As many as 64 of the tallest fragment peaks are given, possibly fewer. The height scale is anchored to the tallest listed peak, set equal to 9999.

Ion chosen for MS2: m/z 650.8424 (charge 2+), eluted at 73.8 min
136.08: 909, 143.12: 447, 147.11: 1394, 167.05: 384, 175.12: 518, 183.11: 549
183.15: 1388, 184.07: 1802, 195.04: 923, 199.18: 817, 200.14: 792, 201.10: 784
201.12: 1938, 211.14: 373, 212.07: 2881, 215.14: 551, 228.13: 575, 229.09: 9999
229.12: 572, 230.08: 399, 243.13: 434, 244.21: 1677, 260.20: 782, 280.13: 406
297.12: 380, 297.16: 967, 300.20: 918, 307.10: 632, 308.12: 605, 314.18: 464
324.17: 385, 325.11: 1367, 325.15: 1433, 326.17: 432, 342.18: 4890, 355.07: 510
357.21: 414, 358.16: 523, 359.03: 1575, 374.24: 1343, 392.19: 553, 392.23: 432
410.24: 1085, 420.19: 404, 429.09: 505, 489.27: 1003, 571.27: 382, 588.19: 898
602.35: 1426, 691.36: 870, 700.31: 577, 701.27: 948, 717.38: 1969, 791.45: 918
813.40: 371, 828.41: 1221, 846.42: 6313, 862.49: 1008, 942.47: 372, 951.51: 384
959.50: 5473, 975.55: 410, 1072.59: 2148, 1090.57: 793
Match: NNLIEDLDNLK
Reliability: confident, 99%
Mods: none
Molecular formula: C55H93N15O21
Mass error: +2.5 ppm
Share of listed intensity explained: 64%
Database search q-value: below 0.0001
Source protein: Leucine-rich repeat containing protein (EHI_068190, C4LU12)
Protein positions: 267-277
Organism: Entamoeba histolytica
Measured neutral mass: 1299.670 Da
Peak labels:
y1+	147.11
internal NL-CO	200.14
a2+	201.10
internal DL-CO	201.12
b2-NH3+	212.07
internal IE-CO	215.14
internal NL	228.13
b2+	229.09
internal DL	229.12
internal DN	230.08
internal IE	243.13
y2+	260.20
a3+	314.18
b3-H2O+	324.17
b3-NH3+	325.15
b3+	342.18
y3-NH3+	357.21
internal IED	358.16
y3+	374.24
y4+	489.27
y5+	602.35
y6+	717.38
y7-H2O+	828.41
y7+	846.42
y8-NH3+	942.47
y8+	959.50
y9+	1072.59

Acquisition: Species sampled: Entamoeba histolytica HM-1:IMSS. The sample: strain: HM-1:IMSS; material: trophozoites; genotype: HA-EhRacM overexpression; treatment: DSP crosslinking; medium: BIS medium; extract: anti-HA co-immunoprecipitation eluate. The digesting enzyme was trypsin. Spectrometer: Orbitrap Fusion Lumos.